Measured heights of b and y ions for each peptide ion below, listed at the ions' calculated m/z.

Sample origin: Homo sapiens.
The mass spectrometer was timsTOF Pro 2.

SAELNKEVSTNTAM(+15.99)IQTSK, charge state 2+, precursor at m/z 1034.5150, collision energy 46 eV
288.119:56 "b3"
335.193:55 "y3"
463.251:98 "y4"
515.246:100 "b5"
723.371:65 "y6"
772.384:48 "b7"
958.484:77 "b9"
1296.646:23 "y12"
1425.689:54 "y13"
1605.779:17 "b15"

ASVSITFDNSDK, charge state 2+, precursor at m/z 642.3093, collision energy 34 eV
345.177:100 "b4"
559.309:36 "b6"
578.242:77 "y5"
725.310:64 "y6"
826.358:48 "y7"
939.442:48 "y8"
1026.474:77 "y9"

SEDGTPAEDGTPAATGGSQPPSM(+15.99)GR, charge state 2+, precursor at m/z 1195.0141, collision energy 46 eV
379.176:39 "y3"
660.313:72 "y6"
788.372:61 "y7"
902.337:100 "b9"
1487.691:74 "y16"